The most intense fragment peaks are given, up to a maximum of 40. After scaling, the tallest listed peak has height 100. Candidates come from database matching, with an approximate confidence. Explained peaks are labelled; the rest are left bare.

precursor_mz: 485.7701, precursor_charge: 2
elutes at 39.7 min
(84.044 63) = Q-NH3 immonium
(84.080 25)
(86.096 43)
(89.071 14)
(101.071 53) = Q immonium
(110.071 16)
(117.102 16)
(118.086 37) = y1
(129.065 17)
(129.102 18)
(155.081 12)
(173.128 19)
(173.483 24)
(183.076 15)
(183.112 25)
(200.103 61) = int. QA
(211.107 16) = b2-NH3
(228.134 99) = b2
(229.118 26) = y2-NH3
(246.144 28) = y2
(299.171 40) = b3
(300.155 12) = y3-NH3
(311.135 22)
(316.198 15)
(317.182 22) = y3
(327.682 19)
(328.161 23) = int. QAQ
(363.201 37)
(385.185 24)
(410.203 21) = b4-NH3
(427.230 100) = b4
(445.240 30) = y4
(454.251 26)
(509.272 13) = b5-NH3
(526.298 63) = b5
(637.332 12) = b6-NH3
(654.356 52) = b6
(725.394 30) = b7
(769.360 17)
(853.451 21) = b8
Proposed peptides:
1. VQAQVQAQV 99%
Mods: none; Precursor error: +1.3 ppm; Share of listed intensity explained: 67%; Cleavages seen: 7 of 8; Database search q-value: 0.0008; Organism: Homo sapiens; Residues whose order the peaks leave open: V1-Q2

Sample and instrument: The sample under study is from Homo sapiens. The sample: run type: fraction series; strain: SK-N-MC expressing HLA-A*02:01; material: cells; health: Ewing sarcoma; treatment: interferon gamma; dose: 100 IU/mL; time: 24 h; extract: HLA class I peptides (bb7.2 immunoprecipitation); fraction: 10. Digestion enzyme: none used. The spectra come from Orbitrap Fusion, and fragmentation was by HCD.